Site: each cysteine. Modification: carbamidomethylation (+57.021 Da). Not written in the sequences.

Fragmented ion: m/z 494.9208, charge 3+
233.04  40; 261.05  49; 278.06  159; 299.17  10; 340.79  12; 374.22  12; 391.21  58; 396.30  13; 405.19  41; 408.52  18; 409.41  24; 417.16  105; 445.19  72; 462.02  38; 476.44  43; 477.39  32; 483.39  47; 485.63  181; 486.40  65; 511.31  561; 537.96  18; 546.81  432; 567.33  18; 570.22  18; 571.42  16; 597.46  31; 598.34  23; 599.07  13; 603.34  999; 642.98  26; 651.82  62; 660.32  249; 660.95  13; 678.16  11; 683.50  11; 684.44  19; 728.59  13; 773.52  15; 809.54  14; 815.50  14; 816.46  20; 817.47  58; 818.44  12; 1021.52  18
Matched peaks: 261.05 = b2-NH3+, 278.06 = b2+, 391.21 = b3+, 405.19 = y6++, 445.19 = b4-NH3+, 462.02 = b4+, 511.31 = y8++, 546.81 = y9++, 603.34 = y10++, 1021.52 = y8+
ID: YNLAPDELEKYK (prob. 0.99)
Modified residues: none
Formula: C68H103N15O22
Share of listed intensity explained: 65%
Cleavages seen: 4 of 11
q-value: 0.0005
Protein: UPF0355 protein SAV0387 (SAV0387, Q99WJ2)
Protein positions: 78-89
Observed mass: 1481.741 Da

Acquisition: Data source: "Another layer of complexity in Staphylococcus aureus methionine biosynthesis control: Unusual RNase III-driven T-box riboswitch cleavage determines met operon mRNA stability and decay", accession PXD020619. Sample: Staphylococcus aureus subsp. aureus str. Newman. Digestion enzyme: trypsin. Fragment masses are of low resolution, good to about 0.5 m/z.